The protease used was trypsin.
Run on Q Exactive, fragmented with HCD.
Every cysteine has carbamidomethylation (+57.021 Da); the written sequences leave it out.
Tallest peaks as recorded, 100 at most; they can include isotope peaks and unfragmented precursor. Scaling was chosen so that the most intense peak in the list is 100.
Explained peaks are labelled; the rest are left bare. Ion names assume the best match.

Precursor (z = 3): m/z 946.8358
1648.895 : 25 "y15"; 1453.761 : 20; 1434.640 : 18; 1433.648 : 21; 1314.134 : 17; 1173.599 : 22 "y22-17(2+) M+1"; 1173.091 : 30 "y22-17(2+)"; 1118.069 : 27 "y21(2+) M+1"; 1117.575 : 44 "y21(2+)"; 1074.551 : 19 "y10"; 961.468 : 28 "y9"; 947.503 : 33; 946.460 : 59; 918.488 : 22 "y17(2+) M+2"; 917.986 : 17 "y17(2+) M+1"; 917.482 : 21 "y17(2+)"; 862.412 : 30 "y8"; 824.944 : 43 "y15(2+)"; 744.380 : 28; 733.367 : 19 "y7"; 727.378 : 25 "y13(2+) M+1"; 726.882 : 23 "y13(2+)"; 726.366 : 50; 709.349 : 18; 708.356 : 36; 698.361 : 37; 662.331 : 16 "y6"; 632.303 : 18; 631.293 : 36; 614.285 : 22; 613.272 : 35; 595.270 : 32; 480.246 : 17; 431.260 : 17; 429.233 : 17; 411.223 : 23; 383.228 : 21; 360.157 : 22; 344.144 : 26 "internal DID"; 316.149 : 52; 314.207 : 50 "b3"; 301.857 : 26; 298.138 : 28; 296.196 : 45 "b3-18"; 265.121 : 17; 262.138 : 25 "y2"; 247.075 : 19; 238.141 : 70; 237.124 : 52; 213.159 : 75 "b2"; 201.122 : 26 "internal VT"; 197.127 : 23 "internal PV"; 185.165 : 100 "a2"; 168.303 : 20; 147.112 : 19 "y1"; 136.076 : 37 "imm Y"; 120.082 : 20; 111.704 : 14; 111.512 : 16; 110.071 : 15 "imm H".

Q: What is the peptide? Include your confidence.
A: LVTYQTDALGQPVHQILVEAATDIDK [confident, 99%]

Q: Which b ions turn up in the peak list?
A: b2 and b3.

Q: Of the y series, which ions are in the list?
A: y1, y2, y6, y7, y8, y9, y10, y13, y15, y17 and y21.